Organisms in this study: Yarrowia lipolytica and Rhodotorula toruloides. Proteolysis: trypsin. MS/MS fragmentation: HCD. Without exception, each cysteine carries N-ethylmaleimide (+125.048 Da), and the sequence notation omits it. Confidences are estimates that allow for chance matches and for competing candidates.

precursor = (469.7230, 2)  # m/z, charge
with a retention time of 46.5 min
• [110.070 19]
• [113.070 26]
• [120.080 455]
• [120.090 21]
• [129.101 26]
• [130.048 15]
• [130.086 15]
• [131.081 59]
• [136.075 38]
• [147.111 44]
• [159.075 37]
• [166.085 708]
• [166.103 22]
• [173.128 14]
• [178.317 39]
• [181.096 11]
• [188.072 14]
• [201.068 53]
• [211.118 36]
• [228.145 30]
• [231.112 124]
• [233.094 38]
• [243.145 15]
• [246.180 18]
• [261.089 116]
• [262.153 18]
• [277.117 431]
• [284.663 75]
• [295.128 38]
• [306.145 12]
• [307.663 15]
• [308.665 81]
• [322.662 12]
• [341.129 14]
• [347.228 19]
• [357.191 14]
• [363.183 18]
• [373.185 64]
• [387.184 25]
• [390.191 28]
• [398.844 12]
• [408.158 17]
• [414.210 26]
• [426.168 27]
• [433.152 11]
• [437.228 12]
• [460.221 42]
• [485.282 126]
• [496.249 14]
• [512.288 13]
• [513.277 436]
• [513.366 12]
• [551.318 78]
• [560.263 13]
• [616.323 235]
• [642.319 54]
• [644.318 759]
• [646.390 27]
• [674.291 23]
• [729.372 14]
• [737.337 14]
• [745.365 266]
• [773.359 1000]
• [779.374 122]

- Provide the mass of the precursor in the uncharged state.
  A neutral mass of 937.431 Da follows from (m/z − 1.00728) × 2.

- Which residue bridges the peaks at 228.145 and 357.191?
  The gap equals 129.046 and corresponds to glutamate (E), which has a residue mass of 129.043.

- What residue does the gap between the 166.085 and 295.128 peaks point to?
  A residue mass of 129.043, that of glutamate (E), matches the observed gap of 129.043.

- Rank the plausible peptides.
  {"AREGVMEF": "99%"}

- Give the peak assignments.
  773.359: b7, 644.318: b6, 166.085: y1, 120.080: F immonium, 513.277: b5, 277.117: y2-H2O, 745.365: a7, 616.323: a6, 485.282: a5, 261.089: internal ME, 233.094: internal ME-CO, 295.128: y2, 211.118: b2-NH3, 228.145: b2, 426.168: y3, 414.210: b4, 387.184: b7++, 408.158: y3-H2O, 496.249: b5-NH3, 357.191: b3, 322.662: b6++

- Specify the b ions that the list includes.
  b2, b3, b4, b5, b6 and b7.

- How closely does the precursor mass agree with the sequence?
  The mass error is -1.4 ppm, as the calculated m/z is 469.7237.

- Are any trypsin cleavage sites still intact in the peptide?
  The enzyme failed to cut after R2, giving a count of 1.